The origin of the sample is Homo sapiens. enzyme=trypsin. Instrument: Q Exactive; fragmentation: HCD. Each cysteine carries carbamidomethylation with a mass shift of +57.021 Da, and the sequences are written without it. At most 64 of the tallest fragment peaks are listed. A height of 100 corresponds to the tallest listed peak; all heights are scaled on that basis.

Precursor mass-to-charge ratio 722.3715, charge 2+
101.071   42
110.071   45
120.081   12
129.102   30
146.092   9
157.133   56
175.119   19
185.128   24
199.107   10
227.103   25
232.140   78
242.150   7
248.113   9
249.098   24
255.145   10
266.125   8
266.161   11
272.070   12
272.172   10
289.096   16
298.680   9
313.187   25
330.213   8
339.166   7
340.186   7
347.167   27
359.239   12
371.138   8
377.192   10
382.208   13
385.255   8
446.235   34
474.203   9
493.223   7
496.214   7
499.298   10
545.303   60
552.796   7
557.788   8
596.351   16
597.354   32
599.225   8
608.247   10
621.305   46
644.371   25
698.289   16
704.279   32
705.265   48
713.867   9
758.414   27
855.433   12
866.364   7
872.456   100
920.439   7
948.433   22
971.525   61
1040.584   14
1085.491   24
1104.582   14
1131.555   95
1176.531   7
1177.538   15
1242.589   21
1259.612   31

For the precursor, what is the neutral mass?
With 1.00728 as the proton mass, (m/z − 1.00728) × 2 = 1442.728 Da.

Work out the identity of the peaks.
y1 +R = 175.12 | y2 +G = 232.14 | y3 +D = 347.17 | y4 +V = 446.24 | y5 +V = 545.30 | y6 +V = 644.37 | y7 +N = 758.41 | y8 +N = 872.46 | y9 +V = 971.53 | y10 +C = 1131.56 | y11 +Q = 1259.61 | b2 +AI = 185.13 | b3 +Q = 313.19 | y8-NH3 = 855.43 | y11-NH3 = 1242.59 | y11-H2O++ = 621.31 | a2 = 157.13 | IQ internal = 242.15 | QC internal = 289.10 | Imm-Q = 101.07

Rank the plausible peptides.
AIQCVNNVVVDGR
Probability correct: 99%

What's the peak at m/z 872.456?
The annotation at m/z 872.456 is y8, which stands for the last 8 residues (NNVVVDGR), charge 1+.

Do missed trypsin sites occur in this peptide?
No, none.

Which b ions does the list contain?
b2 and b3.